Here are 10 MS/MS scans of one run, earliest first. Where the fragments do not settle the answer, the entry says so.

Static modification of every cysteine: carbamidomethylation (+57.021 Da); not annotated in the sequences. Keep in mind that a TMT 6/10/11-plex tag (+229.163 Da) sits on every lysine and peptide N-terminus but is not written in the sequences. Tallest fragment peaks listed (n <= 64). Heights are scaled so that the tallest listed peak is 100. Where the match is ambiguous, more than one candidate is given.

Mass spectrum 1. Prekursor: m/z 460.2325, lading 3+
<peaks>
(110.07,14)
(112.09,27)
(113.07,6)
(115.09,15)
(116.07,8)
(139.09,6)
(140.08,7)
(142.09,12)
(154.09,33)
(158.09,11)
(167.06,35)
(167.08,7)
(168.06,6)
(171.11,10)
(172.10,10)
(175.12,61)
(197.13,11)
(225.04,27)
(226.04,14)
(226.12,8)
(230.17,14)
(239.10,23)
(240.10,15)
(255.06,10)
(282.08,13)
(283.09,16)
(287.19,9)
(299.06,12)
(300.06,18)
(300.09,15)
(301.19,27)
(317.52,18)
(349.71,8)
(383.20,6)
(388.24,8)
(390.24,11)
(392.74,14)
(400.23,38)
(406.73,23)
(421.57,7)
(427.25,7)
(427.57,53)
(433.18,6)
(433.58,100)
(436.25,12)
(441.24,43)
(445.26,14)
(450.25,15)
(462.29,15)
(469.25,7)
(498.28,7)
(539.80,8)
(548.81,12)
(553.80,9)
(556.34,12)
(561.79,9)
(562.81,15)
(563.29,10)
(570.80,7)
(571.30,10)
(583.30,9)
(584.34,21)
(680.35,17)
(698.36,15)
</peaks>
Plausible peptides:
1. GTGRPNS[Phospho]PQR 0.99
Mass error: +2.9 ppm
Protein match: CD2 antigen cytoplasmic tail-binding protein 2 (Cd2bp2, Q9CWK3)
Location: 190-199
Fragment assignments:
y1 175.12
prec-H3PO4^3+ 427.57
b7-H3PO4^2+ 441.24
y3 400.23
R-NH3 immonium 112.09
b4^2+ 301.19
b6^2+ 406.73
b4-NH3 584.34
y6-H3PO4 680.35
intact tag 230.17
b3 445.26
y1-NH3 158.09
y5-H3PO4 583.30
b1 287.19
b9-H3PO4^2+ 553.80
b5^2+ 349.71
b2 388.24
b3-H2O 427.25
y4-H3PO4 469.25
y3-NH3 383.20

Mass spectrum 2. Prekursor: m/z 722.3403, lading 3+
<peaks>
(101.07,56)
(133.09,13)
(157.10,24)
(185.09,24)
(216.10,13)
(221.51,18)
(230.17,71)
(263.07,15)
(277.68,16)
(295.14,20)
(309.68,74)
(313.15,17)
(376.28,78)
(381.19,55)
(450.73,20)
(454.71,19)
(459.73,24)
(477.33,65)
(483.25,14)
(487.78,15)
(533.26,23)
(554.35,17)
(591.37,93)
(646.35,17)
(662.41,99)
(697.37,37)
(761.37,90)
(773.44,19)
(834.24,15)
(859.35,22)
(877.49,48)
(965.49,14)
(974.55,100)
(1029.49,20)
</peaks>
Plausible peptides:
1. SM[Oxidation]S[Phospho]LDM[Oxidation]GQPSQANTK 0.50
2. S[Phospho]M[Oxidation]SLDM[Oxidation]GQPSQANTK 0.45
Protein match: Neurofibromin (Nf1, Q04690)
Location: 2523-2537
Fragment assignments, assuming the first:
y7 974.55
y4 662.41
y3 591.37
b5-H3PO4 761.37
y1 376.28
intact tag 230.17
y2 477.33
Q immonium 101.07
y6 877.49
PS internal 185.09
PS-CO internal 157.10
b3-H3PO4 533.26
b5 859.35
QPS-H2O internal 295.14
y5-NH3 773.44
b4-H3PO4 646.35
QPS internal 313.15
y7^2+ 487.78
DM[Oxidation] internal 263.07
SQ internal 216.10

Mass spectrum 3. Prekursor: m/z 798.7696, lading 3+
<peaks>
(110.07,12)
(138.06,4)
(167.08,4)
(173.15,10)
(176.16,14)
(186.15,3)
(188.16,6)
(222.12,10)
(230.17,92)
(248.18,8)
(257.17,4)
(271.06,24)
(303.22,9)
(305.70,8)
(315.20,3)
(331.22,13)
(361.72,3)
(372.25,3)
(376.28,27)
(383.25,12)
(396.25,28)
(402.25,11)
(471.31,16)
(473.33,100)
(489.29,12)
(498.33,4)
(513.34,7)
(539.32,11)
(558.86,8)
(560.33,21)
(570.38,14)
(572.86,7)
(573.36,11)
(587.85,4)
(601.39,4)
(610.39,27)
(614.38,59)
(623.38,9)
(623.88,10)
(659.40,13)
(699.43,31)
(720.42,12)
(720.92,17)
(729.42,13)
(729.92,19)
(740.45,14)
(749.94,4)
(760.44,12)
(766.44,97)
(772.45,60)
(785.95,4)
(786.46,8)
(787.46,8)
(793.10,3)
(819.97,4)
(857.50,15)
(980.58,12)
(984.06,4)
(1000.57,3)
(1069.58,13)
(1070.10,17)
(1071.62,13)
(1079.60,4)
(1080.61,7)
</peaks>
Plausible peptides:
1. TASAVAGKT[Phospho]PDASPEPK 0.99
Mass error: +2.4 ppm
Protein match: 26S proteasome non-ATPase regulatory subunit 1 (Psmd1, Q3TXS7)
Location: 303-319
Fragment assignments:
y2 473.33
intact tag 230.17
b9-H3PO4^2+ 614.38
y4 699.43
y1 376.28
b4 560.33
b11-H3PO4^2+ 13C 720.92
y6 857.50
b5 659.40
b1 331.22
y8 1069.58
b3 489.29
b11-H3PO4^2+ 720.42
b2 402.25
a1 303.22
b7 787.46
y5 786.46
b8^2+ 572.86

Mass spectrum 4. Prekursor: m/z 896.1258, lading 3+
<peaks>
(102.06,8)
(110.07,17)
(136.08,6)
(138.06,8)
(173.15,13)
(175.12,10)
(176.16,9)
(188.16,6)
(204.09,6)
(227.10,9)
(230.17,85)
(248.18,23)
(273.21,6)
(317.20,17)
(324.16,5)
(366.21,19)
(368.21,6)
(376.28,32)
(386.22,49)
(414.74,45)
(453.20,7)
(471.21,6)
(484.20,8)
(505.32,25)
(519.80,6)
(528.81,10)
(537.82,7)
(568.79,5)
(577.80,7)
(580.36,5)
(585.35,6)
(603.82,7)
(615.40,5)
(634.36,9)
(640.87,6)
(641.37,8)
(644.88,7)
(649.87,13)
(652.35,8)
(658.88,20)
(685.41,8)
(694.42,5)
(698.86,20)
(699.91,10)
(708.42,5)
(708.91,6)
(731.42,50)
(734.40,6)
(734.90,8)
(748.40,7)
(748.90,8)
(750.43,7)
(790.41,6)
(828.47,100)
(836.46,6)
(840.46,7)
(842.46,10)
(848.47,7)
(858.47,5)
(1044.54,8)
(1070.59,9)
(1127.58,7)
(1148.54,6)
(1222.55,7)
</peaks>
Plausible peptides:
1. SS[Phospho]PKSEIEVM[Oxidation]SEPPEEK 0.95
Mass error: +4.7 ppm
Protein match: SLIT-ROBO Rho GTPase-activating protein 2 (Srgap2, Q91Z67)
Location: 795-811
Fragment assignments:
y5 828.47
intact tag 230.17
y4 731.42
b2-H3PO4 386.22
y5^2+ 414.74
y1 376.28
y2 505.32
b8^2+ 698.86
y4^2+ 366.21
b1 317.20
b8-H3PO4^2+ 649.87
b6-H3PO4^2+ 528.81
EP internal 227.10
y3 634.36
b2 484.20
y7 1044.54
b9^2+ 13C 748.90
E immonium 102.06
b6^2+ 577.80
y8-CH4SO 1127.58
b9^2+ 748.40
EPPE internal 453.20
b7-H3PO4^2+ 585.35
b6-H2O^2+ 568.79
EPP internal 324.16

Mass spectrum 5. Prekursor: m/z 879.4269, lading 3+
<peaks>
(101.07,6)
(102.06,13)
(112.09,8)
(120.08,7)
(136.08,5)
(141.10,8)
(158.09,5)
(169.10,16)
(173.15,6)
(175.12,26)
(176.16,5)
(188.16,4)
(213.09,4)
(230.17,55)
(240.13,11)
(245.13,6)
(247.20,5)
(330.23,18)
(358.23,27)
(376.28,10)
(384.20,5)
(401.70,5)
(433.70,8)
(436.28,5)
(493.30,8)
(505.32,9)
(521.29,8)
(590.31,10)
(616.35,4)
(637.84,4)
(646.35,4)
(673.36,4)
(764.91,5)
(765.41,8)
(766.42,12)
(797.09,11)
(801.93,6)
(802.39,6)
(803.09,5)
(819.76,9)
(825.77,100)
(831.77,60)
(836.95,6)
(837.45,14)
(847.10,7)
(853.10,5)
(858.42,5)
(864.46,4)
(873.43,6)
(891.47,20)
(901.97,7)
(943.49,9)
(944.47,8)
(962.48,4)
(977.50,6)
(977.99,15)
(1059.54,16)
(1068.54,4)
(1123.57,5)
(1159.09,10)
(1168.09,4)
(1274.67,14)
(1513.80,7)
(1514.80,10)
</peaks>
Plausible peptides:
1. QYS[Phospho]M[Oxidation]EAAPAAPFRPSQGFLSR 0.90
Mass error: +5.0 ppm
Protein match: Ras/Rap GTPase-activating protein SynGAP (Syngap1, F6SEU4)
Location: 115-135
Fragment assignments:
intact tag 230.17
b1 358.23
y1 175.12
y8 891.47
a1 330.23
y11-NH3 1274.67
E immonium 102.06
AAP internal 240.13
y14-NH3 13C 1514.80
b3-H3PO4 590.31
b2 521.29
R-NH3 immonium 112.09
a2 493.30
y14-NH3 1513.80
F immonium 120.08
y2-NH3 245.13
y16^2+ 836.95
Q immonium 101.07
y1-NH3 158.09
Y immonium 136.08
y11^2+ 646.35
y12-NH3^2+ 673.36
y11-NH3^2+ 637.84

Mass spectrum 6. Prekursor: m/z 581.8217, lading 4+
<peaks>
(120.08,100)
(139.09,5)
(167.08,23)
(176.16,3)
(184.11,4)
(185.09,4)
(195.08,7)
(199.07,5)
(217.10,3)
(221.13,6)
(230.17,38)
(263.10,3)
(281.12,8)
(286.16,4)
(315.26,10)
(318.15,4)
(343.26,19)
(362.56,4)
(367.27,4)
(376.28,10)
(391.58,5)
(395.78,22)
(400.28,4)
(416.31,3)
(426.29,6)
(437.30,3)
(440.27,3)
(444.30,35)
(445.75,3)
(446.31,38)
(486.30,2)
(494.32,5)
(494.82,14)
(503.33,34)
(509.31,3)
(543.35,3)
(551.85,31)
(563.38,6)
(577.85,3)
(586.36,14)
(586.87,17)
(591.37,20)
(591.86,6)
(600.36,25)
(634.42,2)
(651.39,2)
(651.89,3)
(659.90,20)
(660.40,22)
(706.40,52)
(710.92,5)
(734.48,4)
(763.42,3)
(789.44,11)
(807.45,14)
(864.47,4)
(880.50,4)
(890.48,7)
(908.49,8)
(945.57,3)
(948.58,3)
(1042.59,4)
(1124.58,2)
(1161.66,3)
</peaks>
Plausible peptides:
1. LTFDTTFS[Phospho]PNTGKK 0.98
Mass error: +6.2 ppm
Protein match: Non-selective voltage-gated ion channel VDAC2 (Vdac2, Q60930)
Location: 109-122
Fragment assignments:
F immonium 120.08
b4 706.40
intact tag 230.17
y4^2+ 446.31
b2 444.30
y5^2+ 503.33
y6^2+ 551.85
y3^2+ 395.78
y8-H3PO4^2+ 13C 660.40
b3 591.37
y8-H3PO4^2+ 659.90
b1 343.26
y7-H3PO4^2+ 13C 586.87
y7-H3PO4^2+ 586.36
b5 807.45
y5-NH3^2+ 494.82
b5-H2O 789.44
y1 376.28
a1 315.26
b6 908.49
b6-H2O 890.48
b2-H2O 426.29
a3 563.38
y5-H2O^2+ 494.32
a6 880.50
y2^2+ 367.27
a2 416.31
y4-H2O^2+ 437.30
FD internal 263.10
y6-NH3^2+ 543.35
b8-H3PO4 1124.58

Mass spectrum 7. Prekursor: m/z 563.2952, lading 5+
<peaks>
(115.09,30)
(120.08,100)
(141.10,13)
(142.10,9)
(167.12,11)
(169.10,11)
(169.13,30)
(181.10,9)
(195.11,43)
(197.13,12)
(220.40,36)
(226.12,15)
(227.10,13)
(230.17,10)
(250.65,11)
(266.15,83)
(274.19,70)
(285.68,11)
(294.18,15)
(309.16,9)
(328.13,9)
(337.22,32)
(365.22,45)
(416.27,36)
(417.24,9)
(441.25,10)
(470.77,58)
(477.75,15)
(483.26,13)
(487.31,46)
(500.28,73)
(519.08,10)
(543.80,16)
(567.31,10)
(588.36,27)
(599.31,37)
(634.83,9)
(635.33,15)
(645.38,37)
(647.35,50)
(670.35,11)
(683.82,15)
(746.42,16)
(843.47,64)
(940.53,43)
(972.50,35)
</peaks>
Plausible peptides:
1. SVATGPM[Oxidation]T[Phospho]PQAAAPPAVPPVFPEVR 0.90
Mass error: +5.8 ppm
Protein match: G protein-regulated inducer of neurite outgrowth 1 (Gprin1, Q3UNH4)
Location: 788-812
Fragment assignments:
F immonium 120.08
APP internal 266.15
y4 500.28
y2 274.19
y7 843.47
y8^2+ 470.77
y5 647.35
b3 487.31
PPAV internal 365.22
PP internal 195.11
y8 940.53
b5 645.38
b2 416.27
b8-H3PO4 972.50
VP-CO internal 169.13
b4 588.36
y6 746.42
PQ internal 226.12
VPP internal 294.18
AP-CO internal 141.10
y4-NH3 483.26
PE internal 227.10
VP internal 197.13
y4^2+ 250.65
PP-CO internal 167.12
AP internal 169.10
PPVF internal 441.25
intact tag 230.17

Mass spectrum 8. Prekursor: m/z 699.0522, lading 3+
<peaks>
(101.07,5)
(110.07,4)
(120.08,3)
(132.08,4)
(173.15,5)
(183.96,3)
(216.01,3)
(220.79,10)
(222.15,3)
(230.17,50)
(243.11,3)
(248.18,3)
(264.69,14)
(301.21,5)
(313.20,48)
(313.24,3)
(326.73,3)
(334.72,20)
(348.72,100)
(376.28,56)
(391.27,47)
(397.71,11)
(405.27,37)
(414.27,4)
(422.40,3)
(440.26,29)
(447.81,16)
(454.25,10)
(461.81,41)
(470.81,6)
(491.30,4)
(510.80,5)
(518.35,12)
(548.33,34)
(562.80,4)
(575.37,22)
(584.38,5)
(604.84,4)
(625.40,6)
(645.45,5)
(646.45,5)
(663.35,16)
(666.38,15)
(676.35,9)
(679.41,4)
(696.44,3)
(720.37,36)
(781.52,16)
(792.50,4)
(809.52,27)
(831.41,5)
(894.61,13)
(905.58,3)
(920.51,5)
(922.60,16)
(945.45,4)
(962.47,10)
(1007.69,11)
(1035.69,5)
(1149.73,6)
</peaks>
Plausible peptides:
1. RGIS[Phospho]ALLLNQGNGDK via the M+1 peak 0.90
Fragment assignments:
b5-H3PO4^2+ 348.72
y1 376.28
intact tag 230.17
b4-H3PO4^2+ 313.20
b7-H3PO4^2+ 461.81
b6-H3PO4^2+ 405.27
y3 548.33
b6-H3PO4 809.52
b9-H3PO4^2+ 575.37
b7-H3PO4 922.60
b8-H3PO4^2+ 518.35
b5^2+ 397.71
b6^2+ 454.25
b9-H3PO4 1149.73
b4-H3PO4 625.40
b7^2+ 510.80
b8-H3PO4 1035.69
Q immonium 101.07
y2 491.30
b5-H3PO4 696.44
b2^2+ 222.15
NQ internal 243.11

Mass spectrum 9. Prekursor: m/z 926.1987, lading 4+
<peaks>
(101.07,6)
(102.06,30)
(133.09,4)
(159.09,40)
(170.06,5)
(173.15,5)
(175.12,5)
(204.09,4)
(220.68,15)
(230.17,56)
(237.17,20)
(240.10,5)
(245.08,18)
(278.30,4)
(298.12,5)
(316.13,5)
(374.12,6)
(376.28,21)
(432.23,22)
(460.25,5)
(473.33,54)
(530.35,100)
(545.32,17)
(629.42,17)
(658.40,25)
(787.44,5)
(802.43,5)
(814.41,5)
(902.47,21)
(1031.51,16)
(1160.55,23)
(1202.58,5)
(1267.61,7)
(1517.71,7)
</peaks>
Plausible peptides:
1. SDLIEDEELEDTGKGS[Phospho]EDEWEQVGPK 0.60
2. SDLIEDEELEDT[Phospho]GKGSEDEWEQVGPK 0.30
Protein match: Ubiquitin carboxyl-terminal hydrolase 10 (Usp10, P52479)
Location: 555-580
Fragment assignments, assuming the first:
y3 530.35
intact tag 230.17
y2 473.33
W immonium 159.09
E immonium 102.06
b4 658.40
b8 1160.55
b2 432.23
y1 376.28
b6 902.47
y2^2+ 237.17
ED internal 245.08
y4 629.42
b3 545.32
b7 1031.51
b11 1517.71
EDE internal 374.12
Q immonium 101.07
EW internal 316.13
b5 787.44
EW-H2O internal 298.12

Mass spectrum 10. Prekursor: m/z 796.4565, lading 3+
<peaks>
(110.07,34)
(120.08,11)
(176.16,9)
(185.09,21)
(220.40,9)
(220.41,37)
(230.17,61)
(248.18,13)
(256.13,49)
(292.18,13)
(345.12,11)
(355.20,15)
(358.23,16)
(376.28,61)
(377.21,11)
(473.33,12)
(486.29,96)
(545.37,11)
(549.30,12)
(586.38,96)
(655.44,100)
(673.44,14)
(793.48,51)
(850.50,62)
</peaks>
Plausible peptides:
1. QQPPLGPSSSLLS[Phospho]LPSLK 0.45
2. QQPPLGPSSSLLSLPS[Phospho]LK 0.25
3. QQPPLGPSSS[Phospho]LLSLPSLK 0.05
4. QQPPLGPSS[Phospho]SLLSLPSLK 0.05
Protein match: TBC1 domain family member 10B (Tbc1d10b, Q8BHL3)
Location: 635-652
Fragment assignments, assuming the first:
y4-H2O 655.44
b2 486.29
b6 850.50
intact tag 230.17
y1 376.28
b5 793.48
PS internal 185.09
b1 358.23
LGPS internal 355.20
y4 673.44
PPLGPS internal 549.30

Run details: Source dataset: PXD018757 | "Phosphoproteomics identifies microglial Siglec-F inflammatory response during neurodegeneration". The sample was sourced from Mus musculus. Experimental condition: method: TMT labelled, phosphopeptide enrichment, LC-MS/MS. For digestion, trypsin was used. How were the ions fragmented? By HCD.